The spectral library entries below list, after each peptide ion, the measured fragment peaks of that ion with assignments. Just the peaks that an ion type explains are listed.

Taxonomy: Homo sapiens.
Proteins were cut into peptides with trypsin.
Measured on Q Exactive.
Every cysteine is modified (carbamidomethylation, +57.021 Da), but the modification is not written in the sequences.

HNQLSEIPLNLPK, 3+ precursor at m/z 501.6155
147.1127(1) [y_1+]
183.1493(1) [internal IP-CO]
211.1445(2) [internal IP]
228.1342(1) [internal LN]
243.1093(1) [internal NQ]
244.1654(9) [y_2+]
252.1112(3) [b_2+]
281.6404(2) [b_5-H2O++]
325.1869(21) [internal PLN]
341.2181(13) [y_6++]
357.2499(2) [y_3+]
362.1580(3) [b_3-H2O+]
380.1664(5) [b_3+]
438.2722(11) [internal IPLN]
493.2513(8) [b_4+]
562.2753(8) [b_5-H2O+]
681.4292(100) [y_6+]
691.3152(18) [b_6-H2O+]
709.3286(73) [b_6+]
Posterior probability: 0.99

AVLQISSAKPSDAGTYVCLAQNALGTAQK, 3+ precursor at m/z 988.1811
136.0758(2) [immonium Y]
171.1135(2) [b_2+]
242.1504(7) [internal LQ]
246.1278(2) [internal CL-CO]
274.1244(1) [internal CL]
275.1723(2) [y_2+]
284.1975(1) [b_3+]
346.2105(7) [y_3+]
355.2337(2) [internal LQI]
412.2578(10) [b_4+]
447.2573(4) [y_4+]
504.2774(30) [y_5+]
525.3397(7) [b_5+]
617.3635(20) [y_6+]
688.3992(9) [y_7+]
786.4039(7) [b_16-H2O++]
802.4456(29) [y_8+]
913.4795(14) [y_9-NH3+]
930.5044(30) [y_9+]
1001.5356(100) [y_10+]
1114.6263(29) [y_11+]
1274.6569(86) [y_12+]
Posterior probability: 0.99

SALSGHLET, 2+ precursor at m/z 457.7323
120.0658(3) [y_1+]
131.0818(31) [a_2+]
159.0767(18) [b_2+]
231.0976(5) [y_2-H2O+]
272.1606(6) [b_3+]
282.1199(44) [internal SGH]
308.1723(8) [internal GHL]
395.2043(67) [internal LSGH]
437.2138(9) [internal GHLE]
499.2528(16) [y_4+]
556.2736(27) [y_5+]
625.2908(26) [y_6-H2O+]
643.3042(100) [y_6+]
738.3774(20) [y_7-H2O+]
756.3890(72) [y_7+]
Posterior probability: 0.99